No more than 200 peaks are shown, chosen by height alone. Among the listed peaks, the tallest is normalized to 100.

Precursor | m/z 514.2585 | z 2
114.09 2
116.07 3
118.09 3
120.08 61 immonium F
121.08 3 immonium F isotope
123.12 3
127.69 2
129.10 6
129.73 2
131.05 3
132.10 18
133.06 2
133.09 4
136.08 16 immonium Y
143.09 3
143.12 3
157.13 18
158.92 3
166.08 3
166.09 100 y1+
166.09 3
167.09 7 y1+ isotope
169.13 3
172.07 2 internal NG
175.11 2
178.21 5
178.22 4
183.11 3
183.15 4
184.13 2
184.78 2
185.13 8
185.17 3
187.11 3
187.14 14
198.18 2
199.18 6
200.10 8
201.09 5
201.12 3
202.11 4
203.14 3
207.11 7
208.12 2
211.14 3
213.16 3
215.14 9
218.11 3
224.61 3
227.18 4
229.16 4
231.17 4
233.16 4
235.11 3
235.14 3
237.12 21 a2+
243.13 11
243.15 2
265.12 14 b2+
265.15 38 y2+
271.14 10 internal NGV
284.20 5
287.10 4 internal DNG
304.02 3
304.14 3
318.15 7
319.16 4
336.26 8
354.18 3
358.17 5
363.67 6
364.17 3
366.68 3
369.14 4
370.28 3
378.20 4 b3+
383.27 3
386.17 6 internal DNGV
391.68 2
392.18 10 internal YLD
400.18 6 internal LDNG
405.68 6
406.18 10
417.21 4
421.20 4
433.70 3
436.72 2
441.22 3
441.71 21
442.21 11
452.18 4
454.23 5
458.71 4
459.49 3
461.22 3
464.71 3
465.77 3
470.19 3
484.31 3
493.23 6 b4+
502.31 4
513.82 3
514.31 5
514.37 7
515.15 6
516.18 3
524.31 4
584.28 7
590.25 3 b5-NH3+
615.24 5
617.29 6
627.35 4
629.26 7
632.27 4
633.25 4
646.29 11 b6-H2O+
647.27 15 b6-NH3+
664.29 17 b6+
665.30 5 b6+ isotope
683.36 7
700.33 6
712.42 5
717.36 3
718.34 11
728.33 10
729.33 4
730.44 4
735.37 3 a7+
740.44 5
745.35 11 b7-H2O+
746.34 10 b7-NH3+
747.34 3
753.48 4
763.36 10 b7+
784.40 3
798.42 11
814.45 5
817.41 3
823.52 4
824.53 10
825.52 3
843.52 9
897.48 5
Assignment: TYLDNGVVF (very high)
Modifications: none; Elemental formula: C48H70N10O15; Theoretical neutral mass: 1026.5022 Da; Precursor mass error: +0.2 ppm; From protein: DNA damage-binding protein 1 (DDB1, Q16531); Residues: 315-323; Taxon: Homo sapiens; Residues the ladder does not order: T1-Y2, N5-G6

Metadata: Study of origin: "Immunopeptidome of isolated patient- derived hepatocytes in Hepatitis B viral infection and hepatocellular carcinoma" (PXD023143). Sampled organism(s): Homo sapiens. Sample details: extract: HLA-I bound peptides (immunoprecipitation). Protease: none. Instrument and fragmentation method: Orbitrap Fusion Lumos, HCD.